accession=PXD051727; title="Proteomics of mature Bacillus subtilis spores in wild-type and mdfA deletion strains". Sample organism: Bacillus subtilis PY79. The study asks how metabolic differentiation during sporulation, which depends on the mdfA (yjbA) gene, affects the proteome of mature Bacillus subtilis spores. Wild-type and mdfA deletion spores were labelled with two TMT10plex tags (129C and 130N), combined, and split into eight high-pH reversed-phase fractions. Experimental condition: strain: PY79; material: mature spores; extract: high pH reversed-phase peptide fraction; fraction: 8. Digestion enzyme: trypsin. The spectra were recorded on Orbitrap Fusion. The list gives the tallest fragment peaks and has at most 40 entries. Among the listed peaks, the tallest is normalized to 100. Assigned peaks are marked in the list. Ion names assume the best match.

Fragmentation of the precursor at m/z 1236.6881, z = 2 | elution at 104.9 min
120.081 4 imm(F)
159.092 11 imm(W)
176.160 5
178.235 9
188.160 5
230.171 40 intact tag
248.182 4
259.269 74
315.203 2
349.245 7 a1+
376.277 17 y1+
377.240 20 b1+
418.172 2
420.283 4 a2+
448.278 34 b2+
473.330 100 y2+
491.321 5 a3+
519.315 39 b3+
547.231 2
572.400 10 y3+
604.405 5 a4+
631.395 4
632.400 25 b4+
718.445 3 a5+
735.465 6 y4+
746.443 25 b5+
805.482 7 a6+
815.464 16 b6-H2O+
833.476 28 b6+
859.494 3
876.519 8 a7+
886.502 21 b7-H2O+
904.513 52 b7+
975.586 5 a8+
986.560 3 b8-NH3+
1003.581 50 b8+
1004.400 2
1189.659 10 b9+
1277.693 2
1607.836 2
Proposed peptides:
- [TMT6plex]-FAALNSAVWSGGSFIYVPK[TMT6plex] | 99%
Modifications: a TMT 6/10/11-plex tag on the N-terminus and a TMT 6/10/11-plex tag on K19; Monoisotopic mass: 2471.3619 Da; Precursor error: -0.1 ppm; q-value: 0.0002; Taxon: Bacillus subtilis; Measured neutral mass: 2471.362 Da